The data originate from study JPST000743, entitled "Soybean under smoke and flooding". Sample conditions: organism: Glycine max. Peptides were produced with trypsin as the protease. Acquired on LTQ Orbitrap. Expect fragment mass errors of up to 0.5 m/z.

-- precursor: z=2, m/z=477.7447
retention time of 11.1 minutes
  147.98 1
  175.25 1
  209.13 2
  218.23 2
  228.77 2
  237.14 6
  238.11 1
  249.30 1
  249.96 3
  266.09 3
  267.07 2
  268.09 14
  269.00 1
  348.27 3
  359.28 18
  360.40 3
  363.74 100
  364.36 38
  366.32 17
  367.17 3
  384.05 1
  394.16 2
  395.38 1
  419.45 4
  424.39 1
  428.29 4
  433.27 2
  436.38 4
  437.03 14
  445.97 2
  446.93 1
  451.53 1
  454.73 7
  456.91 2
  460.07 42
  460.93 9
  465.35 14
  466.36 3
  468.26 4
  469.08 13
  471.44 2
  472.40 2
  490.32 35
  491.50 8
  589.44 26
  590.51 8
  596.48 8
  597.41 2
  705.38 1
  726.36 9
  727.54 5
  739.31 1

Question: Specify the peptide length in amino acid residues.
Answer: 8 residues long.

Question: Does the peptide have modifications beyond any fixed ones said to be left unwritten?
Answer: No.

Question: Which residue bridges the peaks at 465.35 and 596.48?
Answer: The gap comes to 131.13. The residue that fits is methionine (M), residue mass 131.04.

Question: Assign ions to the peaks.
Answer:
y(1)	175.25
y(3)	359.28
y(4)	490.32
y(5)	589.44
y(6)	726.36
y(6)++	363.74
y(7)++	428.29
b(3)	366.32
b(4)	465.35
b(5)	596.48
b(3)-H2O	348.27
precursor-H2O++	469.08
y(3) isotope	360.40
b(3) isotope	367.17
b(4) isotope	466.36
y(4) isotope	491.50
y(5) isotope	590.51
b(5) isotope	597.41
y(6) isotope	727.54

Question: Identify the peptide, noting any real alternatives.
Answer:
  VEHVMPSR 99%

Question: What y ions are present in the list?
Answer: y1, y3, y4, y5, y6 and y7.

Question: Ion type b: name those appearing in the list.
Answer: b3, b4 and b5.

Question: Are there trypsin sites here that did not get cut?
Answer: The peptide contains none.